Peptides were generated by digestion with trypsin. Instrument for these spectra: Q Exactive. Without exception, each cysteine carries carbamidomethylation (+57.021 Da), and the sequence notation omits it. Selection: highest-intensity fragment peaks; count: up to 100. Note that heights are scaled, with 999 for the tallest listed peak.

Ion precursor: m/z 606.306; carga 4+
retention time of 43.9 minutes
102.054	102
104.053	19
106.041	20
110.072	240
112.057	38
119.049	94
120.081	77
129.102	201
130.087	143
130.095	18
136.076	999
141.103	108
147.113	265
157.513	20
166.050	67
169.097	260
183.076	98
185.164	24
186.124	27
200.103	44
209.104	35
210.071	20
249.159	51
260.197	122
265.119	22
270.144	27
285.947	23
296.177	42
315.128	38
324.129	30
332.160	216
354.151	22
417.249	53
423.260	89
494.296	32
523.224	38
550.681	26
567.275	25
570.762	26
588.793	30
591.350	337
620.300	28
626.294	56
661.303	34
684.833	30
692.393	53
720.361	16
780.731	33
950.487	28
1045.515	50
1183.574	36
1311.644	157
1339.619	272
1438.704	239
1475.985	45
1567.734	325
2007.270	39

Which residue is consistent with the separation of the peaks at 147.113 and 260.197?
They sit 113.084 apart, and that matches leucine or isoleucine (L/I) (residue mass 113.084).

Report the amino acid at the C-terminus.
Lysine, i.e. K.

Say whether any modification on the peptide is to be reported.
No reportable modification.

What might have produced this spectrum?
AQDAHEGIRPTYVEYTPAYLK, probability 99%

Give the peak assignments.
136.076 is immonium Y, 591.350 is y5, 1567.734 is b14, 1339.619 is b12, 147.113 is y1, 169.097 is int. PA, 110.072 is immonium H, 1438.704 is b13, 332.160 is int. PAY, 129.102 is y1-H2O, 1311.644 is a12, 130.087 is y1-NH3, 260.197 is y2, 141.103 is int. PA-CO, 102.054 is immonium E, 183.076 is b2-NH3, 423.260 is y3, 692.393 is y6, 200.103 is b2, 296.177 is y5++, 523.224 is b5, 315.128 is b3, 209.104 is int. AH, 494.296 is y4, 324.129 is int. DAH, 588.793 is b11++, 950.487 is y16++, 270.144 is int. TPA, 265.119 is int. TY

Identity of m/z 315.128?
At m/z 315.128 the ion is b3, which denotes the first 3 residues (AQD), charge 1+.

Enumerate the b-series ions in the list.
b2, b3, b5, b11, b12, b13 and b14.